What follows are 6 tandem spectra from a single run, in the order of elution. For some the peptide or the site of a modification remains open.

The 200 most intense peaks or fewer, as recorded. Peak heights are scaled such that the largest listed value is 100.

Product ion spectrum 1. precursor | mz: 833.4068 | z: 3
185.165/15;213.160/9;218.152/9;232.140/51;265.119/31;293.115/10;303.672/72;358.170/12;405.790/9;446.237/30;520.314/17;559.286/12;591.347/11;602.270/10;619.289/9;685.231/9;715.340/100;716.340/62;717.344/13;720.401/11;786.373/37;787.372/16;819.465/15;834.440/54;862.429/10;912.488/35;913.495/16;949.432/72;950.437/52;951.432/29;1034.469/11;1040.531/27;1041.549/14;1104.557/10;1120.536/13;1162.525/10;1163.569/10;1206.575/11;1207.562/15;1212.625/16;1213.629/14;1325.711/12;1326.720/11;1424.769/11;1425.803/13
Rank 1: IKVDDYQETSISGIYAPGDVN[Deamidated]GR - 0.90
Residues whose order the peaks leave open: I1-Q7, E8-I11, S12-I14, P17-D19, V20-N21, G22-R23
Interpreted peaks: 715.340 y7, 949.432 y9, 716.340 y7 13C, 834.440 a7, 950.437 y9 13C, 232.140 y2, 786.373 y8, 446.237 y4, 787.372 y8 13C, 717.344 y7 13C2, 358.170 y7++, 1206.575 y12, 1162.525 b10-NH3, 862.429 b7

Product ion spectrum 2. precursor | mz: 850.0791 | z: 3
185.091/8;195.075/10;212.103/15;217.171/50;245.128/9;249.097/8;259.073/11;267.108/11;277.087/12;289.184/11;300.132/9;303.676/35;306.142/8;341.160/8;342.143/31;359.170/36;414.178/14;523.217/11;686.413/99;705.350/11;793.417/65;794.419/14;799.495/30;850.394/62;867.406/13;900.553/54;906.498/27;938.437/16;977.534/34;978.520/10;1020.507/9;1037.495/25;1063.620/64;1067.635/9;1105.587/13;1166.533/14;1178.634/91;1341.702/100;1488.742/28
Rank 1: EHFPEVQAVEM[Oxidation]EGAAIAQAAYAAK with an M+1 precursor - 0.90
Residues whose order the peaks leave open: E1-H2, P4-Q7, M11-E12, G13-A14, A17-Y21, A22-K24
Interpreted peaks: 793.417 y8, 977.534 y10, 906.498 y9, 1037.495 b9, 938.437 b8, 794.419 y8 13C, 414.178 b3, 1166.533 b10, 1105.587 y12, 867.406 b7, 289.184 y3, 267.108 b2, 705.350 y7-NH3, 249.097 b2-H2O, 306.142 int AAY

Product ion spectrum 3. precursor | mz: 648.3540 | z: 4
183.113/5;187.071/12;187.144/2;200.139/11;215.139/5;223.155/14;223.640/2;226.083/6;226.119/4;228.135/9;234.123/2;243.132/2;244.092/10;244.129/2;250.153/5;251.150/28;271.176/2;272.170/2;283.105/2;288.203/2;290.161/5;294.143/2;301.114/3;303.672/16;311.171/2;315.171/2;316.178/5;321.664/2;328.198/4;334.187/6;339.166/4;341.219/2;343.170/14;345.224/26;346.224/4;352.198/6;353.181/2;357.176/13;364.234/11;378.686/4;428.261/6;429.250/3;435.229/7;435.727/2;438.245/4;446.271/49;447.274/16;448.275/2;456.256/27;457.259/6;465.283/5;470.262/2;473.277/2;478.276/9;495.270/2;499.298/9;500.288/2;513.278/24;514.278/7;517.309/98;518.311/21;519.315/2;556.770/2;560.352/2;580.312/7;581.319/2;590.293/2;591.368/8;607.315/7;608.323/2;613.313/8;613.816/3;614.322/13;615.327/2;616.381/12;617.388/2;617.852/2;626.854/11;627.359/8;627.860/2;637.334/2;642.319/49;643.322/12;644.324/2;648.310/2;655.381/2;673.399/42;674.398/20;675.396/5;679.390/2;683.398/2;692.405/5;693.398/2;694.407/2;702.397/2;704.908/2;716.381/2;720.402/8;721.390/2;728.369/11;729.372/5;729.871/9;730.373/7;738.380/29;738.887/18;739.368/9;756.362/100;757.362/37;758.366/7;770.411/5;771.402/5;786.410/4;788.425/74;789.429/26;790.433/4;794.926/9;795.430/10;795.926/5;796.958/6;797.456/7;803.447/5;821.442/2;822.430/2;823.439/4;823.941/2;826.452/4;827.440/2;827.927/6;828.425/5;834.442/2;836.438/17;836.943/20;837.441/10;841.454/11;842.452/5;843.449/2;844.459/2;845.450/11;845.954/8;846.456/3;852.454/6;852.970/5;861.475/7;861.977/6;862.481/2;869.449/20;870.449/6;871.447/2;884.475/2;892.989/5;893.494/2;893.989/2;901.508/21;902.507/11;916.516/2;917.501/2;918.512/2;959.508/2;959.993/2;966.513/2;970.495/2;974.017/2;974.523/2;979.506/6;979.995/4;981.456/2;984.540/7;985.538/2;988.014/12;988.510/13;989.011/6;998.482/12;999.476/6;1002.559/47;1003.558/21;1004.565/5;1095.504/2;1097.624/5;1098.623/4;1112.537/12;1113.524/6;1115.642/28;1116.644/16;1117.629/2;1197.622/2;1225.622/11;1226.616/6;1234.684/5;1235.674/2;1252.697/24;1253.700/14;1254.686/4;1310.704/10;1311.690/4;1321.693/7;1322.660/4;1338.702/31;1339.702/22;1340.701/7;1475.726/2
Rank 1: RGELGENLENLIHITIN[Deamidated]GVATGLR - 0.99
Residues whose order the peaks leave open: R1-E3, L23-R24
Interpreted peaks: 756.362 b7, 517.309 y5, 788.425 y8, 642.319 b6, 446.271 y4, 1002.559 y10, 673.399 y7, 757.362 b7 13C, 1338.702 b12, 738.380 b13++, 1115.642 y11, 251.150 int IH, 456.256 b4, 345.224 y3, 789.429 y8 13C, 1252.697 y12, 513.278 b5, 1339.702 b12 13C, 1003.558 y10 13C, 518.311 y5 13C, 901.508 y9, 836.943 b15-NH3++, 674.398 y7 13C, 869.449 b8, 738.887 b13++ 13C, 836.438 b15-H2O++, 1116.644 y11 13C, 447.274 y4 13C, 343.170 b3, 223.155 int IH-CO, 1253.700 y12 13C, 988.510 b18++ 13C, 614.322 a6, 357.176 int ENL, 998.482 b9, 187.071 int GE, 1112.537 b10, 616.381 y6, 988.014 b18++, 643.322 b6 13C, 902.507 y9 13C, 1225.622 b11, 728.369 a7, 200.139 int NL-CO, 845.450 b15++, 364.234 int LIH, 626.854 y12++, 841.454 a8, 795.430 b14++ 13C, 244.092 int EN, 837.441 b15-NH3++ 13C, 1310.704 a12, 228.135 int NL, 729.871 b13-NH3++, 794.926 b14++, 478.276 int NLIH, 499.298 y5-H2O, 613.313 b11++, 845.954 b15++ 13C, 627.359 y12++ 13C, 1340.701 b12 13C2, 435.229 b8++, 730.373 b13-NH3++ 13C, 797.456 y15++ 13C, 514.278 b5 13C, 984.540 y10-H2O, 861.475 y16++, 758.366 b7 13C2, 870.449 b8 13C, 428.261 y4-H2O, 796.958 y15++, 457.259 b4 13C, 861.977 y16++ 13C, 979.506 b18-NH3++, 226.083 int EN-H2O, 352.198 int HIT, 334.187 int HIT-H2O, 989.011 b18++ 13C2, 1226.616 b11 13C, 1004.565 y10 13C2, 771.402 y8-NH3, 729.372 a7 13C, 852.970 y16-NH3++, 770.411 y8-H2O, 892.989 b16-H2O++, 465.283 int IHIT, 842.452 a8 13C, 1234.684 y12-H2O, 250.153 y5-H2O++, 795.926 b14++ 13C2, 675.396 y7 13C2, 215.139 int IT, 1097.624 y11-H2O, 346.224 y3 13C, 378.686 b7++, 786.410 b14-NH3++, 1098.623 y11-H2O 13C, 438.245 b4-H2O, 328.198 y3-NH3, 339.166 int ENL-H2O, 790.433 y8 13C2, 301.114 int GEN, 429.250 y4-NH3, 613.816 b11++ 13C, 846.456 b15++ 13C2, 683.398 y13++, 1197.622 a11, 283.105 int GEN-H2O, 500.288 y5-NH3, 470.262 int LENL, 556.770 b10++, 321.664 b6++, 341.219 int NLI, 884.475 y9-NH3, 615.327 a6 13C, 893.494 b16-H2O++ 13C, 985.538 y10-H2O 13C, 187.144 int IT-CO, 893.989 b16-H2O++ 13C2, 617.388 y6 13C, 495.270 b5-H2O, 223.640 y4++, 243.132 int EL, 271.176 y2-NH3, 959.508 b17++, 862.481 y16++ 13C2, 448.275 y4 13C2, 617.852 y12-H2O++, 288.203 y2, 1095.504 b10-NH3, 970.495 a9, 435.727 b8++ 13C, 871.447 b8 13C2, 844.459 a8 13C3, 655.381 y7-H2O, 981.456 b9-NH3, 644.324 b6 13C2, 519.315 y5 13C2, 843.449 a8 13C2, 627.860 y12++ 13C2

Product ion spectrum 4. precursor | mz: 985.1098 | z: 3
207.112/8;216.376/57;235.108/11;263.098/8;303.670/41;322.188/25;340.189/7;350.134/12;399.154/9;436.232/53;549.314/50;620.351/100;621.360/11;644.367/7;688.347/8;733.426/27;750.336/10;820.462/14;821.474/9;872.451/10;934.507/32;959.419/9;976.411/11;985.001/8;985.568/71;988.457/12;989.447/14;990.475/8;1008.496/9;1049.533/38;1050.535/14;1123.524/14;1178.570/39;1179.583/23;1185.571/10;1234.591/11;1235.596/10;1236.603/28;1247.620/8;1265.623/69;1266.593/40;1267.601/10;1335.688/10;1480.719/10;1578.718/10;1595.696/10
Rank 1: M[Oxidation]GSVSMNPGVFSFDSQSEDNSIALNFR with an M+1 precursor - 0.40 / MGSVSM[Oxidation]NPGVFSFDSQSEDNSIALNFR with an M+1 precursor - 0.35 / MGSVSMNP[Oxidation]GVFSFDSQSEDNSIALNFR with an M+1 precursor - 0.10
Interpreted peaks, assuming the first: 620.351 y5, 1265.623 y11, 436.232 y3, 549.314 y4, 1178.570 y10, 1049.533 y9, 934.507 y8, 733.426 y6, 322.188 y2, 1179.583 y10 13C, 1050.535 y9 13C, 820.462 y7, 350.134 int SFD, 235.108 int FS, 621.360 y5 13C, 976.411 b10, 1480.719 y13, 1595.696 y14, 1578.718 y14-NH3, 1247.620 y11-H2O, 688.347 y12-H2O++, 207.112 int FS-CO

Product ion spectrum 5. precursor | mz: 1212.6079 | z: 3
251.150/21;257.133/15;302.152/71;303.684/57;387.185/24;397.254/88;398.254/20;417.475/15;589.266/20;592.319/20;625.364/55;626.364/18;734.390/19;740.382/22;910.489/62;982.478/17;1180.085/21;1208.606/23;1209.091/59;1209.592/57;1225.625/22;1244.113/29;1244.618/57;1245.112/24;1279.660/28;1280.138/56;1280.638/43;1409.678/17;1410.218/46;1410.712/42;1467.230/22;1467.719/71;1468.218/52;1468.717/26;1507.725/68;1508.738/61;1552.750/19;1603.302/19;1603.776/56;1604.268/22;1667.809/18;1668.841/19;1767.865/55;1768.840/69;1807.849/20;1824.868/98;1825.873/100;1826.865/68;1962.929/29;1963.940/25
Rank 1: AMVETGIDFLAAGIGN[Deamidated]IHGPYPANWEGLDLDHLK - 0.60 / AMVETGIDFLAAGIGNIHGPYPAN[Deamidated]WEGLDLDHLK - 0.15 / another sequence or form - 0.25
Interpreted peaks, assuming the first: 1825.873 y16 13C, 1824.868 y16, 397.254 y3, 1467.719 y27++, 302.152 b3, 1507.725 y13, 1826.865 y16 13C2, 910.489 y8, 1508.738 y13 13C, 1209.091 y22++, 1209.592 y22++ 13C, 1244.618 y23++, 1280.138 y24++, 1767.865 y15, 625.364 y5, 1468.218 y27++ 13C, 1410.218 y26++, 1280.638 y24++ 13C, 1410.712 y26++ 13C, 1468.717 y27++ 13C2, 387.185 int VETG, 1245.112 y23++ 13C, 1208.606 y10-NH3, 740.382 y6, 1225.625 y10, 251.150 int IH, 1807.849 y16-NH3, 398.254 y3 13C, 589.266 b6, 1552.750 y29++, 1603.302 y30++, 1667.809 y31++, 626.364 y5 13C

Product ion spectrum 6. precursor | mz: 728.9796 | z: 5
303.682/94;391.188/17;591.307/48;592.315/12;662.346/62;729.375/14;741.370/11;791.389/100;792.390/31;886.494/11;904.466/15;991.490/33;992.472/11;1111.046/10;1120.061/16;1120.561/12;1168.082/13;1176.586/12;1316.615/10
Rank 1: AVGEAN[Deamidated]GKKEALEFDLVHELSIVAQSIEASLSER - 0.60 / another sequence or form - 0.40
Interpreted peaks: 791.389 y7, 662.346 y6, 591.307 y5, 991.490 y9, 792.390 y7 13C, 391.188 y3, 1120.061 b21++, 904.466 y8, 1168.082 b22-NH3++, 1176.586 b22++, 1120.561 b21++ 13C, 592.315 y5 13C, 1111.046 b21-H2O++

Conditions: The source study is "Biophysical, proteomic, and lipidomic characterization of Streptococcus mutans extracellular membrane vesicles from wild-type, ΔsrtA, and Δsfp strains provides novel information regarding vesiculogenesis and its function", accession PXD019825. Source organism: Streptococcus mutans serotype C. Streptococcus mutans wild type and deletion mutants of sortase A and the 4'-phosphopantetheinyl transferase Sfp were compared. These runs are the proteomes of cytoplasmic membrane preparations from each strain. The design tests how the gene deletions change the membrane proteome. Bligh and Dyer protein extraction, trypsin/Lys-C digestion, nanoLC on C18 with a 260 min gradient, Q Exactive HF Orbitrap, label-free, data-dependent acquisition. The sample: material: cytoplasmic membrane; medium: Terleckyj defined medium; genotype: wild type. Digestion: trypsin. The instrument in this experiment was Q Exactive HF.